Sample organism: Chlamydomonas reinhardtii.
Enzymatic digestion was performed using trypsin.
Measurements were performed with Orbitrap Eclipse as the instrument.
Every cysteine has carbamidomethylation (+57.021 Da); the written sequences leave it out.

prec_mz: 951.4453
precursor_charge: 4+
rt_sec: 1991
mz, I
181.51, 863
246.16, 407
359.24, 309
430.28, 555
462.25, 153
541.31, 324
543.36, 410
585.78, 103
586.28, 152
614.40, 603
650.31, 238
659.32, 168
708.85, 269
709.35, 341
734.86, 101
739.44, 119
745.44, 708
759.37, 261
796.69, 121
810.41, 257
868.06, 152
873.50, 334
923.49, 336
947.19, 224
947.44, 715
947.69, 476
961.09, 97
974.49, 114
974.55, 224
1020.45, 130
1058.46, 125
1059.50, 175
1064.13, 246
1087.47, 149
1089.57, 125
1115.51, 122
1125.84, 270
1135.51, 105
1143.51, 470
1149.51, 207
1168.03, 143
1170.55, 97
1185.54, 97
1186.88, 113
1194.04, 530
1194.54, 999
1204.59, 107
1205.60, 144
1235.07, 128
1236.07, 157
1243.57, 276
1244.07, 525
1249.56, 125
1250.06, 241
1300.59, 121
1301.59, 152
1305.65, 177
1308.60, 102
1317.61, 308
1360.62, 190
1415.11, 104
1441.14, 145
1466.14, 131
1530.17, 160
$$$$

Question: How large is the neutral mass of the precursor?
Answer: The calculation (m/z − 1.00728) × 4 returns 3801.752 Da.

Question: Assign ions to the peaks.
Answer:
m/z 246.16: y2
m/z 359.24: y3
m/z 430.28: y4
m/z 462.25: b9++
m/z 541.31: b5
m/z 543.36: y5
m/z 585.78: b11++
m/z 614.40: y6
m/z 650.31: b12-H2O++
m/z 659.32: b12++
m/z 708.85: b13++
m/z 709.35: b13++ isotope
m/z 734.86: y13++
m/z 745.44: y7
m/z 759.37: b14++
m/z 810.41: b8
m/z 873.50: y8
m/z 923.49: b9
m/z 947.19: parent-NH3++++
m/z 947.44: parent-NH3++++ isotope
m/z 947.69: parent-NH3++++ 2nd isotope
m/z 974.55: y9
m/z 1059.50: b20++
m/z 1087.47: b30+++
m/z 1089.57: y10
m/z 1135.51: y32+++
m/z 1143.51: y21++
m/z 1168.03: b22++
m/z 1170.55: b11
m/z 1185.54: y22-NH3++
m/z 1194.04: y22++
m/z 1194.54: y22++ isotope
m/z 1204.59: y11
m/z 1205.60: y11 isotope
m/z 1235.07: y23-NH3++
m/z 1243.57: y23++
m/z 1244.07: y23++ isotope
m/z 1249.56: b23++
m/z 1250.06: b23++ isotope
m/z 1300.59: b12-NH3
m/z 1301.59: b12-NH3 isotope
m/z 1305.65: y12
m/z 1308.60: y24-NH3++
m/z 1360.62: y25++
m/z 1415.11: b26++

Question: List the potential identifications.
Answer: IREAAPDGLCSFVTGTNRGDGCYTDDTQMAIALAR, probability 0.99

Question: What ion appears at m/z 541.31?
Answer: That peak, m/z 541.31, is b5: the first 5 residues (IREAA), charge 1+.

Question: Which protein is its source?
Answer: ADP-ribosylhydrolase ARH3 (CHLRE_06g278157v5, A0A2K3DNZ9), residues 88 to 122.

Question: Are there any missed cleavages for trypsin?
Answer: Yes; the enzyme missed 2, after R2 and R18.

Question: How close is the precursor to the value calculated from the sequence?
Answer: Compared with the calculated m/z (951.4450), the error amounts to +0.3 ppm.